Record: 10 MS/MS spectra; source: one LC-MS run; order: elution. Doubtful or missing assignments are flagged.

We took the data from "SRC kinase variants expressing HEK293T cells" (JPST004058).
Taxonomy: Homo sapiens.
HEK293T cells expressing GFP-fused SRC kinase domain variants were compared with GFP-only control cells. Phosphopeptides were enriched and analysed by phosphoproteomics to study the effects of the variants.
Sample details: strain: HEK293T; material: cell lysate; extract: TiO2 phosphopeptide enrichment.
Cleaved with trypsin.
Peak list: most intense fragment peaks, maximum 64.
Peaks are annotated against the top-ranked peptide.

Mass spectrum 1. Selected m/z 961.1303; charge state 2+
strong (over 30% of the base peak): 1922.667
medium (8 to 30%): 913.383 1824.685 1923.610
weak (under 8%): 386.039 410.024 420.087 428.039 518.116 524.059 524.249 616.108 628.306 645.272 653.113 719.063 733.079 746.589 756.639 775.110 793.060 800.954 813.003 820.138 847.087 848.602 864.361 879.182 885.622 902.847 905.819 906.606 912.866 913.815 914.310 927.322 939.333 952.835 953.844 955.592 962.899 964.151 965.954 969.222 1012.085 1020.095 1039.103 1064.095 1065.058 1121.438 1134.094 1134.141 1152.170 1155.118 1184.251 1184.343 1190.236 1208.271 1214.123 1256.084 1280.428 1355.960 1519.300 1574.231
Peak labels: -
Proposed sequence: no peptide assigned

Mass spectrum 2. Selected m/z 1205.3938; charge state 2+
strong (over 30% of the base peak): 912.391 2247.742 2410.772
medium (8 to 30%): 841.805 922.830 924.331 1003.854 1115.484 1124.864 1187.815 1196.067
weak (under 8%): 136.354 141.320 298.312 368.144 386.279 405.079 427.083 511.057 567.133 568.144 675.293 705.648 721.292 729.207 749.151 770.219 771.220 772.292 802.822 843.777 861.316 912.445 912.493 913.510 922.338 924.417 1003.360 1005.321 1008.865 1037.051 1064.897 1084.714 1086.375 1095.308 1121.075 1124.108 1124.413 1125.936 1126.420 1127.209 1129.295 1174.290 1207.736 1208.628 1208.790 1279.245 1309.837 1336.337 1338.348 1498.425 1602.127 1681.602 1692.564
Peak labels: -
Proposed sequence: no confident match

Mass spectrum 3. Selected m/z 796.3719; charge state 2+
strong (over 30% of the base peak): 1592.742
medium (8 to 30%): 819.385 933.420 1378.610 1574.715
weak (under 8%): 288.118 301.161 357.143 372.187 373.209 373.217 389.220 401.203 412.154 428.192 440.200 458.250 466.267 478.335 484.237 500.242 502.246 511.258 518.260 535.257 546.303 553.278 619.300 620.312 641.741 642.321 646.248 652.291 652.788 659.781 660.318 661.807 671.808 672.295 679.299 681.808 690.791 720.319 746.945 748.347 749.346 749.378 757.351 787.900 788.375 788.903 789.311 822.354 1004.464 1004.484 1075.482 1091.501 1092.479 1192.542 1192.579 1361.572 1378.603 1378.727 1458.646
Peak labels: -
Proposed sequence: unknown

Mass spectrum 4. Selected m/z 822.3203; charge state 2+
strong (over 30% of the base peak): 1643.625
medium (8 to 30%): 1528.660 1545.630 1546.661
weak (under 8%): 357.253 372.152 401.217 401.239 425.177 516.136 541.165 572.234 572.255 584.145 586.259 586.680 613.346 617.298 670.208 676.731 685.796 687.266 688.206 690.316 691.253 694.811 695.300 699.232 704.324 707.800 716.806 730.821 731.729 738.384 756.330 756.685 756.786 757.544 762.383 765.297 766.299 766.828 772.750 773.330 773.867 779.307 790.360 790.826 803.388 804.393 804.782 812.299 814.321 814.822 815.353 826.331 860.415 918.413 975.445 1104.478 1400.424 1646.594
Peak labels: -
Proposed sequence: unidentified

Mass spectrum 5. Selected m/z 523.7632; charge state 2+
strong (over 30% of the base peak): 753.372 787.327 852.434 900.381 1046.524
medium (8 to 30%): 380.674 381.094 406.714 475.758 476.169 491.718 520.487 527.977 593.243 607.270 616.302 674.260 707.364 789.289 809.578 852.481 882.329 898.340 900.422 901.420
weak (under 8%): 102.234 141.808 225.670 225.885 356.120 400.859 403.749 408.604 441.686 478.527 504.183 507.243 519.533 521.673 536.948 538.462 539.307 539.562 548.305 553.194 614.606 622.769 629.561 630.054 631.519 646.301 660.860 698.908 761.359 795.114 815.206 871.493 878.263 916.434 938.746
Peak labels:
616.30	y4
753.37	y5 +H
852.43	y6 +V
787.33	b6
900.42	b7 +I
1046.52	precursor
593.24	int VHY[Phospho]L
Proposed sequence: GHVHY[Phospho]LIK
Match confidence: 45%
Next best: none

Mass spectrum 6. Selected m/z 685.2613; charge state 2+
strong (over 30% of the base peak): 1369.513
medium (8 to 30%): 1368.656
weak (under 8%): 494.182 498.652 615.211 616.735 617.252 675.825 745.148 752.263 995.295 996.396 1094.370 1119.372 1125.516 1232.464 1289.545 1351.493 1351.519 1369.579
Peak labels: -
Proposed sequence: unknown

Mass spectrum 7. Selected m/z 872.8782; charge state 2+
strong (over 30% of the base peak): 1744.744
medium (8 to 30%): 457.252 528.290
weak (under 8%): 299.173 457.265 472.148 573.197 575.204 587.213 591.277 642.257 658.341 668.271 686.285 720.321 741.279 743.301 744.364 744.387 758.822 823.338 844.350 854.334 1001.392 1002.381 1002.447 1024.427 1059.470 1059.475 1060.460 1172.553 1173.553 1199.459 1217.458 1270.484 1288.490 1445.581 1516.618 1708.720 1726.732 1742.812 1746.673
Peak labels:
457.25	y4
528.29	y5 +A
744.36	y7 +SE
1002.45	y9 +EE
1059.47	y10 +G
1172.55	y11 +L
1516.62	y13 +Y[Phospho]T
758.82	y13^2
823.34	y14^2 +E
472.15	b3 +VEY[Phospho]
573.20	b4 +T
686.29	b5 +L
743.30	b6 +G
1001.39	b8 +EE
1217.46	b10 +SE
1288.49	b11 +A
668.27	b5-H2O
854.33	b7-H2O
1199.46	b10-H2O
1270.48	b11-H2O
1744.74	precursor
587.21	int EY[Phospho]TL
1173.55	y11 M+1
Proposed sequence: VEY[Phospho]TLGEESEAPGQR
Match confidence: 99%
Next best: none
PTMs: phosphorylation on Y3; Theoretical neutral mass: 1743.7353 Da; Order not fixed by the main ion series: S9-E10, P12-R15

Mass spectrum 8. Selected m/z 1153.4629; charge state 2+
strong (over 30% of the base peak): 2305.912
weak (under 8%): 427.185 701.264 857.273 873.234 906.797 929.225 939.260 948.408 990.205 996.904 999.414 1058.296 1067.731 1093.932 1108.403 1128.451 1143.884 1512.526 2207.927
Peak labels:
999.41	y9
1128.45	y10 +E
2305.91	precursor
Proposed sequence: WQPDTEEEYEDSS[Phospho]GNVVNK
Match confidence: 30%
Next best: WQPDTEEEYEDS[Phospho]SGNVVNK, probability 30%
The peaks do not settle the modification site.

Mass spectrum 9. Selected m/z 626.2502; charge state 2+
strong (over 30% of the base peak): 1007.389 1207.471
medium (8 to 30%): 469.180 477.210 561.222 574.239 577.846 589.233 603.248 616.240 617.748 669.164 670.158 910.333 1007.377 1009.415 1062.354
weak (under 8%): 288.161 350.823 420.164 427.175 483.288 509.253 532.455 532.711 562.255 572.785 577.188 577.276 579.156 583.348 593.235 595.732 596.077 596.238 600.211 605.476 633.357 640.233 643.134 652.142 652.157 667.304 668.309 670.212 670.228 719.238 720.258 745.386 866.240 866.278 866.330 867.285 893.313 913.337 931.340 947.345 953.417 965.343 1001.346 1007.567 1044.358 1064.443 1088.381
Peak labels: -
Proposed sequence: no peptide assigned

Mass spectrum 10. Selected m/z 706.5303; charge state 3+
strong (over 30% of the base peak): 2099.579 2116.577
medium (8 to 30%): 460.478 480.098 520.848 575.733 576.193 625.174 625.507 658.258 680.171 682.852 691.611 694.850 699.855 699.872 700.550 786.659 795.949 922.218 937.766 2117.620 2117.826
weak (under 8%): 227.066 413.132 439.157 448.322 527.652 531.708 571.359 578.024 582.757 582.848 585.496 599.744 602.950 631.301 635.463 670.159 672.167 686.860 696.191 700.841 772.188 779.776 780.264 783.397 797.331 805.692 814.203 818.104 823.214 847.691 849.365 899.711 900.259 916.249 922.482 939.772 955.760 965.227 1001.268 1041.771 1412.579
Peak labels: -
Proposed sequence: not identified